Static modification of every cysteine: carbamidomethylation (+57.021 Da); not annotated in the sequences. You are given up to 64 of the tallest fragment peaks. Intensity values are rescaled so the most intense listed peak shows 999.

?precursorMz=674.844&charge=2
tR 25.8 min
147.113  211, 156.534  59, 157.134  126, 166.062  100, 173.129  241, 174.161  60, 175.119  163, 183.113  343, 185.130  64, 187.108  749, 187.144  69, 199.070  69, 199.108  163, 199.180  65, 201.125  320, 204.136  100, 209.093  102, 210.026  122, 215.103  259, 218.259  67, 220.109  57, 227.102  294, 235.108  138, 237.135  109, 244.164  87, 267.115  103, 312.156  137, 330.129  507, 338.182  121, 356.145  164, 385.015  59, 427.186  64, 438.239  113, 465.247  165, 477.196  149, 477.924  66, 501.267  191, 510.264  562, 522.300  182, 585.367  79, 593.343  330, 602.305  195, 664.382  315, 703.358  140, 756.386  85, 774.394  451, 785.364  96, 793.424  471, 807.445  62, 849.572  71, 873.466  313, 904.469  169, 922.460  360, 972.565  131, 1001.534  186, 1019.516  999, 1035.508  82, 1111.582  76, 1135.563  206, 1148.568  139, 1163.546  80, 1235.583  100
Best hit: LSEPEEAAALYR (prob. 99%)
PTMs: none
Chemical formula: C59H93N15O21
Calculated mass: 1347.6670 Da
Intensity explained: 54%
Cleavages seen: 10 of 11
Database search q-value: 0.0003
Fragment annotation:
147.113  211 = unknown, 156.534  59 = unknown, 157.134  126 = AL-CO internal, 166.062  100 = unknown, 173.129  241 = a2, 174.161  60 = unknown, 175.119  163 = y1, 183.113  343 = b2-H2O, 185.130  64 = AL internal, 187.108  749 = unknown, 187.144  69 = unknown, 199.070  69 = unknown, 199.108  163 = EP-CO internal, 199.180  65 = unknown, 201.125  320 = b2, 204.136  100 = unknown, 209.093  102 = EP-H2O internal, 210.026  122 = unknown, 215.103  259 = unknown, 218.259  67 = unknown, 220.109  57 = unknown, 227.102  294 = EP internal, 235.108  138 = unknown, 237.135  109 = unknown, 244.164  87 = unknown, 267.115  103 = unknown, 312.156  137 = b3-H2O, 330.129  507 = EEA internal, 338.182  121 = y2, 356.145  164 = EPE internal, 385.015  59 = unknown, 427.186  64 = PEEA internal, 438.239  113 = unknown, 465.247  165 = unknown, 477.196  149 = unknown, 477.924  66 = unknown, 501.267  191 = unknown, 510.264  562 = y9²⁺, 522.300  182 = y4, 585.367  79 = unknown, 593.343  330 = y5, 602.305  195 = unknown, 664.382  315 = y6, 703.358  140 = unknown, 756.386  85 = unknown, 774.394  451 = unknown, 785.364  96 = unknown, 793.424  471 = y7, 807.445  62 = unknown, 849.572  71 = unknown, 873.466  313 = unknown, 904.469  169 = y8-H2O, 922.460  360 = y8, 972.565  131 = unknown, 1001.534  186 = unknown, 1019.516  999 = y9, 1035.508  82 = unknown, 1111.582  76 = unknown, 1135.563  206 = unknown, 1148.568  139 = y10, 1163.546  80 = unknown, 1235.583  100 = y11

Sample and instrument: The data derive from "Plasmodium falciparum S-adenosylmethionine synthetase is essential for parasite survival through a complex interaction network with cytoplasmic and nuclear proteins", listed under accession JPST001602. Conditions of this sample: organism: Plasmodium falciparum; strain: NF54; extract: streptavidin pull-down of biotinylated proteins; method: nanoLC-MS/MS Orbitrap Exploris 480 DDA positive mode. Enzymatic digestion was performed using trypsin. Fragmentation used: HCD.